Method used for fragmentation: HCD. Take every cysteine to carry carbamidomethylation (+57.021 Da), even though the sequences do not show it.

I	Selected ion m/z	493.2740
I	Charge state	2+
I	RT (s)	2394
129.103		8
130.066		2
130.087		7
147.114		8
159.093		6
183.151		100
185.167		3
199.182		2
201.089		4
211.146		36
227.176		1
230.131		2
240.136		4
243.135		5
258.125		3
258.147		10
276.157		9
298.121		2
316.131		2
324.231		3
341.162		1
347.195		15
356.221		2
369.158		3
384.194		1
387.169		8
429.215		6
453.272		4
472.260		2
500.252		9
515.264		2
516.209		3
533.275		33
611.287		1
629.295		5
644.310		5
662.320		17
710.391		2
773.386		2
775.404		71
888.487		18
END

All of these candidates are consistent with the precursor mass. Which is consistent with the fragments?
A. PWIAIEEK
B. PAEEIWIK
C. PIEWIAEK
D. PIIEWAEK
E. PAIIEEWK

Candidate D: PIIEWAEK. For the b and y ions, the match counts are 4 for A, 2 for B, 7 for C, 11 for D and 2 for E.

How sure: high, 99%
Labelled peaks: [(129.103, "y1-H2O"), (130.087, "y1-NH3"), (147.114, "y1"), (159.093, "immonium W"), (183.151, "a2"), (199.182, "internal II-CO"), (201.089, "internal AE"), (211.146, "b2"), (227.176, "internal II"), (230.131, "internal WA-CO"), (243.135, "internal IE"), (258.125, "internal WA"), (258.147, "y2-H2O"), (276.157, "y2"), (298.121, "internal EW-H2O"), (316.131, "internal EW"), (324.231, "b3"), (347.195, "y3"), (356.221, "internal IIE"), (369.158, "internal EWA-H2O"), (387.169, "internal EWA"), (429.215, "internal IEW"), (453.272, "b4"), (500.252, "internal IEWA"), (515.264, "y4-H2O"), (516.209, "internal EWAE"), (533.275, "y4"), (644.310, "y5-H2O"), (662.320, "y5"), (710.391, "b6"), (775.404, "y6"), (888.487, "y7")]